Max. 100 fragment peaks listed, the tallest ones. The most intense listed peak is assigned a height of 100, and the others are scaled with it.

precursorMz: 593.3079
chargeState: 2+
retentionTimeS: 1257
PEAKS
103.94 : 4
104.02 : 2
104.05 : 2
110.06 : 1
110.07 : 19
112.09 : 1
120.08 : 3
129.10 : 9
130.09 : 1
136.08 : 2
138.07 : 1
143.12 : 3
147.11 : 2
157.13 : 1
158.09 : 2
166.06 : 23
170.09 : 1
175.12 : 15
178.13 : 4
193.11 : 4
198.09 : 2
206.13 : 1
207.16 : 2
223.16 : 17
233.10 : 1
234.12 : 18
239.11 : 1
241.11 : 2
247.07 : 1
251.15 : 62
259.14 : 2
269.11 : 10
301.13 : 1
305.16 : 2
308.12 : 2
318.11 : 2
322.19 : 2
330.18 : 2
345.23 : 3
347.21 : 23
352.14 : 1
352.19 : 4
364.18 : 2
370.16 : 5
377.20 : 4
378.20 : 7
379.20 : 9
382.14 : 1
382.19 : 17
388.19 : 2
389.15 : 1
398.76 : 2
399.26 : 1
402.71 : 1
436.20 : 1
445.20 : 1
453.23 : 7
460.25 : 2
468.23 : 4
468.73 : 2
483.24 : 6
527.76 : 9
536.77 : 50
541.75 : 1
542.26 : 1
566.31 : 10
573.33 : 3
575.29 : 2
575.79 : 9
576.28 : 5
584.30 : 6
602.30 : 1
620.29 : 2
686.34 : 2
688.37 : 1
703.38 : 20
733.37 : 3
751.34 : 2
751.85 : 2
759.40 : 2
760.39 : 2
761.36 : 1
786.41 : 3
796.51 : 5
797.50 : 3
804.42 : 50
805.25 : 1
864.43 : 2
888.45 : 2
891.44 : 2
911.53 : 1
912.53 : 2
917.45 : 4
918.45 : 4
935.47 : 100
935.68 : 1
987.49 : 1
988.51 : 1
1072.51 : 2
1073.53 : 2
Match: LHMTHIMFR, confident, 99%
Mods: none; Calculated monoisotopic mass: 1184.5947 Da; Intensity explained: 68%; Backbone bonds with an ion: 8 of 8; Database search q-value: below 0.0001
Explained peaks: 104.05 -> imm. M | 110.07 -> imm. H | 112.09 -> imm. R-NH3 | 120.08 -> imm. F | 158.09 -> y1-NH3 | 175.12 -> y1 | 223.16 -> a2 | 233.10 -> int. MT | 239.11 -> int. TH | 241.11 -> int. HM-CO | 251.15 -> b2 | 269.11 -> int. HM | 305.16 -> y2-NH3 | 322.19 -> y2 | 352.14 -> int. HMT-H2O | 352.19 -> y5^2 | 364.18 -> b3-H2O | 370.16 -> int. HMT | 382.19 -> b3 | 402.71 -> y6^2 | 436.20 -> y3-NH3 | 453.23 -> y3 | 468.23 -> y7^2 | 483.24 -> b4 | 527.76 -> y8-H2O^2 | 536.77 -> y8^2 | 566.31 -> y4 | 584.30 -> parent-H2O^2 | 686.34 -> y5-NH3 | 703.38 -> y5 | 786.41 -> y6-H2O | 804.42 -> y6 | 864.43 -> b7 | 917.45 -> y7-H2O | 918.45 -> y7-NH3 | 935.47 -> y7

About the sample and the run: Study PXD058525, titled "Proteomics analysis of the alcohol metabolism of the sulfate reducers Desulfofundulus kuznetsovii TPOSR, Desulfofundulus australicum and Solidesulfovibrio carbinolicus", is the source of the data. Sample conditions: material: cells; genotype: wild type; treatment: electron donor: methanol; dose: 20 mM; medium: sulfate basal medium with cobalt and vitamin B12; time: mid-exponential phase. The protease used was trypsin. Data were collected with HCD fragmentation on Orbitrap Exploris 480.